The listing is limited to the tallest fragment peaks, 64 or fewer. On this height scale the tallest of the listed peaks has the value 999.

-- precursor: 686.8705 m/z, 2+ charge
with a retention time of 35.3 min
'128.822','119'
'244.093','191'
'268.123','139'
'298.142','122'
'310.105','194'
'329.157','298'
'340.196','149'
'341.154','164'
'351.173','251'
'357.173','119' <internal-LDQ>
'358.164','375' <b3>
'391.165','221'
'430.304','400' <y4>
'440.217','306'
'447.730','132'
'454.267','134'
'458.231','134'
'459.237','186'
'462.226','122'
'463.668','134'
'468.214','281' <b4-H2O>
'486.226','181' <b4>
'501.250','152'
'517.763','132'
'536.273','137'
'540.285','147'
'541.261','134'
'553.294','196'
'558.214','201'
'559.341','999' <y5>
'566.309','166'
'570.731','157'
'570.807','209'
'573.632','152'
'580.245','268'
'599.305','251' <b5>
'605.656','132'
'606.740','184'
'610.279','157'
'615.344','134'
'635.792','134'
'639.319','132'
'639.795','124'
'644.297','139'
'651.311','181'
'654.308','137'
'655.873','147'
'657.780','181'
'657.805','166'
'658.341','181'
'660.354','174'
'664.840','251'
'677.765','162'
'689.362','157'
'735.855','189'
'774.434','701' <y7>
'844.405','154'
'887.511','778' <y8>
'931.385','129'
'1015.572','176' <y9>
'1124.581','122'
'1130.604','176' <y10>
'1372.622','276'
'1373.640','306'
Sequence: ELDQLSQELVAK
Posterior probability: 0.99
Formula: C59H101N15O22; Precursor mass error: +1.4 ppm; Share of listed intensity explained: 33%; Backbone bonds with an ion: 6 of 11; Protein: Heat-inducible transcription repressor HrcA (hrcA, Q57FK4); Species: Brucella abortus; Measured neutral mass: 1371.726 Da; Order not shown by the fragments: E1-L2, S6-Q7, L9-K12

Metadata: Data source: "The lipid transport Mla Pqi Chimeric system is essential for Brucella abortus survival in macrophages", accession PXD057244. The sample analysed here came from Brucella abortus. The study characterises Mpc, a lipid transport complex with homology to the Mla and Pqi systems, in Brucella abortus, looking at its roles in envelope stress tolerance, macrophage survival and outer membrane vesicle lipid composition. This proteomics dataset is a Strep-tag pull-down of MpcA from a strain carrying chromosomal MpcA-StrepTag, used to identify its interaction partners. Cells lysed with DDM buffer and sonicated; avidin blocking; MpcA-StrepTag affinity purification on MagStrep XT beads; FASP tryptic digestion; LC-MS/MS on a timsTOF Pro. Conditions of this sample: material: cell lysate; extract: Strep-tag affinity pull-down of MpcA (MagStrep XT beads). Protease for the digest: trypsin. MS instrument: timsTOF Pro.